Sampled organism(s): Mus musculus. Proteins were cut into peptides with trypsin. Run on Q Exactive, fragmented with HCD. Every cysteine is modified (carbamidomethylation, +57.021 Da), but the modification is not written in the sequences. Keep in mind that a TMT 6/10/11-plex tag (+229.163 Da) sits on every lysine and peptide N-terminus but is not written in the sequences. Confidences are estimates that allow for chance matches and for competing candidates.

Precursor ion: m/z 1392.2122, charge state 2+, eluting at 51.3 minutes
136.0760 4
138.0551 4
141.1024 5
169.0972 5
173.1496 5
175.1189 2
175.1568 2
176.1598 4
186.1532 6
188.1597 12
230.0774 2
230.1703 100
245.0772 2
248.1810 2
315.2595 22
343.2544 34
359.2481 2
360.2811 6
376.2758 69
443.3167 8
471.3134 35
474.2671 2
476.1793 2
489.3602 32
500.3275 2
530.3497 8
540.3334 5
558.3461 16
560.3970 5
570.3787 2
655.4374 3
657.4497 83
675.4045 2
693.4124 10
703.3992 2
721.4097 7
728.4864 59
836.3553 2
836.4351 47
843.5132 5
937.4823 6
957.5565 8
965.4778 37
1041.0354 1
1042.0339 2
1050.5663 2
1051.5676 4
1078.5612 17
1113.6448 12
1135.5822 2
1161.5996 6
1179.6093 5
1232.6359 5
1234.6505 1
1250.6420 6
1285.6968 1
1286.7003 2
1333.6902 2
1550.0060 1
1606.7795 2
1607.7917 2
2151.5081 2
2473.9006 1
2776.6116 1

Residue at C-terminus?
Lysine, K.

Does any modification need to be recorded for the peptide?
Yes. Modification list: oxidation on M10.

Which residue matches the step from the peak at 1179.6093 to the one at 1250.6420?
With a residue mass of 71.0371, alanine (A) matches the gap of 71.0327.

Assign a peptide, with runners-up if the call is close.
  LQSYDEITAM[Oxidation]TGDGVNDAPALK (99%)

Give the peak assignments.
imm Y	136.0760
int. AP-CO	141.1024
int. AP	169.0972
int. ND	230.0774
intact tag	230.1703
int. DE	245.0772
a1	315.2595
b1	343.2544
y1-NH3	359.2481
y1	376.2758
a2	443.3167
b2	471.3134
y2	489.3602
a3	530.3497
b3-H2O	540.3334
b3	558.3461
y3	560.3970
y4	657.4497
a4	693.4124
b4-H2O	703.3992
b4	721.4097
y5	728.4864
b5	836.4351
y6	843.5132
a6	937.4823
y7	957.5565
b6	965.4778
a7	1050.5663
b7	1078.5612
y9	1113.6448
b8-H2O	1161.5996
b8	1179.6093
b9-H2O	1232.6359
b9	1250.6420
y11	1285.6968
y11 isotope	1286.7003
b10-CH4SO	1333.6902
b13-CH4SO	1606.7795
b13-CH4SO isotope	1607.7917

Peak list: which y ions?
y1, y2, y3, y4, y5, y6, y7, y9 and y11.

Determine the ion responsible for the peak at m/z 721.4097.
The signal at m/z 721.4097 is annotated b4: the first 4 residues (LQSY), charge 1+.